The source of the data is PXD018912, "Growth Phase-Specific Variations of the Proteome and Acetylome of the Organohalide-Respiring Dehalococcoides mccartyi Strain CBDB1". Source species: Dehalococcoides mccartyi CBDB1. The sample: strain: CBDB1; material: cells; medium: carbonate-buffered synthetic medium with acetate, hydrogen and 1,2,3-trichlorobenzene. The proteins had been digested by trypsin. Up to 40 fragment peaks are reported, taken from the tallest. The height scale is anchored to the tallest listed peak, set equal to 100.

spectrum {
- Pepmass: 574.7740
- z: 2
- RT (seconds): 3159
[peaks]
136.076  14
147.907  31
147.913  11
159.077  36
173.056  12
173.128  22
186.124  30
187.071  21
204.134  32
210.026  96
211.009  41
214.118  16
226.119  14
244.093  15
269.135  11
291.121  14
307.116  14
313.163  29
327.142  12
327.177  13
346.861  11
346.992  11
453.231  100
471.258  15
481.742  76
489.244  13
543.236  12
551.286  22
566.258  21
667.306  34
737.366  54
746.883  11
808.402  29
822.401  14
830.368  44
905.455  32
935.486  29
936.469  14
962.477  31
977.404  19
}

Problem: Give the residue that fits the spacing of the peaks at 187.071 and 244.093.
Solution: A gap of 57.022 fits glycine (G), residue mass 57.021.

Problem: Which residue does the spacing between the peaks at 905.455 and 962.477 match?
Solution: The spacing of 57.022 matches glycine (G), whose residue mass is 57.021.

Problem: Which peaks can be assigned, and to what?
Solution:
ion	m/z
y2 +GK	204.134
y5 +M[+15.9949]SI	551.286
y6 +W	737.366
y7 +A	808.402
y8 +P	905.455
y8^2	453.231
y9 +G	962.477
y9^2	481.742
b2 +DA	187.071
b3 +G	244.093
y2-H2O	186.124
a2	159.077
precursor-NH3^2	566.258
int(AGP)	226.119

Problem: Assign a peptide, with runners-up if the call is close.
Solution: DAGPAWM[+15.9949]SIGK
Confidence in the match: firm, 99%

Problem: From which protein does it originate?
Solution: Cell division protein FtsZ (ftsZ, A0A916KM83), residues 219 to 229.

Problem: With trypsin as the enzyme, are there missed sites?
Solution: None.

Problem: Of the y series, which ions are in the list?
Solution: y2, y5, y6, y7, y8 and y9.